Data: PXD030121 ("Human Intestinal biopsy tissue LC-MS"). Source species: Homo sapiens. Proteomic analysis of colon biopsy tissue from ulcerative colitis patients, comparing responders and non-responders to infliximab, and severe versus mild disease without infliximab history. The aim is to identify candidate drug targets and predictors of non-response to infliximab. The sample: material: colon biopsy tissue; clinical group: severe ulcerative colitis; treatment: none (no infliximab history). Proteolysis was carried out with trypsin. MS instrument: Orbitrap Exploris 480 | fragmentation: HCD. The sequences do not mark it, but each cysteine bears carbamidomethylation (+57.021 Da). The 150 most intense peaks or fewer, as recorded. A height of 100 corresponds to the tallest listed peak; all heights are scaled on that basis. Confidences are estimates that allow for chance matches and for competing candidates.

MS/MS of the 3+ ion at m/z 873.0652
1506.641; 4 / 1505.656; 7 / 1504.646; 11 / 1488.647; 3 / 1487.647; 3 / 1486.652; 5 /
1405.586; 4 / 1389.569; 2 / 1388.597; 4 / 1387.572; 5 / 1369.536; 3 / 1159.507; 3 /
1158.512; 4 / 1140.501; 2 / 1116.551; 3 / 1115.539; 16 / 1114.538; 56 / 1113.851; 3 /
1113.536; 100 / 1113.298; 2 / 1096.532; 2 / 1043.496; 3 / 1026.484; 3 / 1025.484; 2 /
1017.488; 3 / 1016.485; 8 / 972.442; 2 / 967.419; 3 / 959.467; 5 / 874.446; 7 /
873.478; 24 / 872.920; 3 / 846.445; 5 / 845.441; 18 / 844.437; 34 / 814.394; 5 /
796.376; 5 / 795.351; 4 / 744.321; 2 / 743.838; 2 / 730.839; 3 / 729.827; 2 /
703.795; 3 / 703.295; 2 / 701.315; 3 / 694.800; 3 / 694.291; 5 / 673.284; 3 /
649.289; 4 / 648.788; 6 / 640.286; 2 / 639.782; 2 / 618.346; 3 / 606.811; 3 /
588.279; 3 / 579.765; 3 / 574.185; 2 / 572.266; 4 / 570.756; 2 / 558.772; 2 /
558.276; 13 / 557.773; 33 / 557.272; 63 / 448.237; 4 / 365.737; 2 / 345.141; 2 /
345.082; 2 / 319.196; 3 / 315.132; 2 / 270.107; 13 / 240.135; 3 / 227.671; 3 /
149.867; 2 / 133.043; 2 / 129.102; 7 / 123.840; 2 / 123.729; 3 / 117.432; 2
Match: EKEGQELGTADCSVPGDPEGLETAK
Confidence: confident
Formula: C107H173N29O45S | Calculated monoisotopic mass: 2616.1861 Da | Precursor mass error: -4.7 ppm | Share of listed intensity explained: 81% | Protein match: Breast carcinoma-amplified sequence 1 (BCAS1, O75363) | Species: Homo sapiens | Precursor neutral mass: 2616.174 Da | Order not shown by the fragments: E1-Q5, G8-A10, C12-S13, P18-E19, G20-L21, T23-K25
Fragment annotation:
mz,ion
129.102,y1-H2O
133.043,immonium C(cam)
240.135,b2-H2O
270.107,int. PGD
319.196,y3
345.141,int. GTAD
448.237,y4
557.272,y11 2+
557.773,y11 2+ isotope
558.276,y11 2+ 2nd isotope
558.772,y11 2+ 3rd isotope
570.756,b11-H2O 2+
572.266,b5
579.765,b11 2+
606.811,y12 2+
618.346,y6
694.291,b13-H2O 2+
701.315,b6
703.295,b13 2+
703.795,b13 2+ isotope
744.321,b14-NH3 2+
796.376,b7-H2O
814.394,b7
844.437,y8
845.441,y8 isotope
846.445,y8 2nd isotope
959.467,y9
1016.485,y10
1017.488,y10 isotope
1025.484,b10-H2O
1026.484,b10-H2O isotope
1043.496,b10
1113.536,y11
1114.538,y11 isotope
1115.539,y11 2nd isotope
1116.551,y11 3rd isotope
1140.501,b11-H2O
1158.512,b11
1159.507,b11 isotope
1387.572,b13-H2O
1405.586,b13
1486.652,b14-H2O
1487.647,b14-H2O isotope
1488.647,b14-H2O 2nd isotope
1504.646,b14
1505.656,b14 isotope